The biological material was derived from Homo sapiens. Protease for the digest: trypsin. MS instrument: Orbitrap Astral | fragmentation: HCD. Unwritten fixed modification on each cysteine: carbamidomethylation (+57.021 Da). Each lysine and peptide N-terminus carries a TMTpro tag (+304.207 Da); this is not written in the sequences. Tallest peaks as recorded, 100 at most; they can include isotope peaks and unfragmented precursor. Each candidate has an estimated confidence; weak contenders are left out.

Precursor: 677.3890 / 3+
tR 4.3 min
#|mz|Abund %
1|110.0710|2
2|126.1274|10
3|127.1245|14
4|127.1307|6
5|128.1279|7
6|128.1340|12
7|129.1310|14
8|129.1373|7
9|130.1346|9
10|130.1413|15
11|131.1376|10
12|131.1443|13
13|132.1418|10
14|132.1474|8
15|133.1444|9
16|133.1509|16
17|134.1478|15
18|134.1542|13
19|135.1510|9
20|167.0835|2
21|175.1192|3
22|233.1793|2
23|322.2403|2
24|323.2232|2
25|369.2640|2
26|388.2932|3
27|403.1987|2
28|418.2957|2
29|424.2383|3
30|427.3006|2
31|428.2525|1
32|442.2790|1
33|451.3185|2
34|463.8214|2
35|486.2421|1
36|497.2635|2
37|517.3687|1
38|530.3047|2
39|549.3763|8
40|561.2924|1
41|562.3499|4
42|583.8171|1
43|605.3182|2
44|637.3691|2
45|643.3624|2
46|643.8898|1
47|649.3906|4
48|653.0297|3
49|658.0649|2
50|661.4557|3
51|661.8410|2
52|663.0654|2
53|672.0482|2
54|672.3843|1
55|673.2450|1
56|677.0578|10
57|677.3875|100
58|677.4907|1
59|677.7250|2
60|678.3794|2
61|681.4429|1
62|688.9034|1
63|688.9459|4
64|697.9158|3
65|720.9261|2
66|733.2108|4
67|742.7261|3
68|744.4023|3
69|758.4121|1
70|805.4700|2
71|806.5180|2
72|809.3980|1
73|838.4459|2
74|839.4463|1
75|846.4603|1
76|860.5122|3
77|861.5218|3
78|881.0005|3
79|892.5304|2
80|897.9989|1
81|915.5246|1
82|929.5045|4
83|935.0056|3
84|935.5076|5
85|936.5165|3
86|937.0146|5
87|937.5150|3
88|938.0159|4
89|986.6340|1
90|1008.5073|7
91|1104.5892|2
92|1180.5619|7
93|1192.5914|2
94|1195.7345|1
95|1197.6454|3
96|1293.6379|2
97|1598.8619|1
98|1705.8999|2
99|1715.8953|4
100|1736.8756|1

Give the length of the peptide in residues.
It has 13 residues.

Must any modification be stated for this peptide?
No modification to report.

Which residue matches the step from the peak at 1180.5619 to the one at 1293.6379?
The residue matching the gap of 113.0760 is leucine or isoleucine (L/I), residue mass 113.0841.

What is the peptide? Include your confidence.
{"KLGDTYPSISNAR": "99%"}

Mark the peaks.
126.13 -> reporter; 127.12 -> reporter; 127.13 -> reporter; 128.13 -> reporter; 128.13 -> reporter; 129.13 -> reporter; 129.14 -> reporter; 130.13 -> reporter; 130.14 -> reporter; 131.14 -> reporter; 131.14 -> reporter; 132.14 -> reporter; 132.15 -> reporter; 133.14 -> reporter; 133.15 -> reporter; 134.15 -> reporter; 134.15 -> reporter; 135.15 -> reporter; 175.12 -> y1; 369.26 -> b1^2+; 562.35 -> b5^2+; 643.89 -> b6^2+; 677.39 -> precursor^3+; 677.73 -> precursor^3+ iso1; 744.40 -> y7; 1008.51 -> y9; 1180.56 -> y11; 1293.64 -> y12

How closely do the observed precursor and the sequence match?
The error is -0.1 ppm relative to the theoretical m/z of 677.3891.

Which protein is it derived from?
Aminopeptidase B (RNPEP, Q9H4A4), residues 555 to 567.

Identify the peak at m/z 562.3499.
Assignment for m/z 562.3499: b5^2+, i.e. the first 5 residues (KLGDT), charge 2+.

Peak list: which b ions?
b1, b5 and b6.